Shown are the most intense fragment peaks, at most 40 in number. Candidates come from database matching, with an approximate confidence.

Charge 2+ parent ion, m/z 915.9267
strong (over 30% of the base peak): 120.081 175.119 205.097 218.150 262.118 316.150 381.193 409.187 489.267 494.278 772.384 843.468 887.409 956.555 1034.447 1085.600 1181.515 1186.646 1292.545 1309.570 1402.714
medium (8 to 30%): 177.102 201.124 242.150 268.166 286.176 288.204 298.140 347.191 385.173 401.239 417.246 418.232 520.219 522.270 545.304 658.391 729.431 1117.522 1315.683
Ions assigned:
* 218.15 = y2
* 347.19 = y3
* 418.23 = y4
* 489.27 = y5
* 772.38 = y8
* 887.41 = y9
* 1034.45 = y10
* 1181.52 = y11
* 1309.57 = y12
* 205.10 = b2
* 262.12 = b3
* 409.19 = b4
* 522.27 = b5
* 201.12 = y2-17
* 1117.52 = y11-64
* 1292.55 = y12-17
* 177.10 = a2
* 381.19 = a4
* 494.28 = a5
* 242.15 = internal IQ
* 120.08 = immonium F
Possible sequences: {"GFGFIQFM(ox)DPADAAEAK": 0.99}
Chemical formula: C83H119N19O26S; Calculated monoisotopic mass: 1829.8294 Da; Error: +5.1 ppm; Explained intensity: 58%; Backbone bonds with an ion: 12 of 16; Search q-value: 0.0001; Neutral mass: 1829.839 Da; Stretches of unproven order: G1-F2, P10-D12, A16-K17

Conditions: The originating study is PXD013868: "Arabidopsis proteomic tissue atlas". The sample analysed here came from Arabidopsis thaliana. Tissues homogenized, trypsin digested; full proteome fractionated by hydrophilic strong anion exchange (24 fractions), phosphopeptides IMAC-enriched and basic RP fractionated; native SEC (Superose 6, 80 fractions); DDA on Q Exactive HF. The sample: strain: Columbia-0; genotype: wild type. Peptides were generated by digestion with trypsin. Fragmentation was carried out by HCD, with Q Exactive HF as the instrument.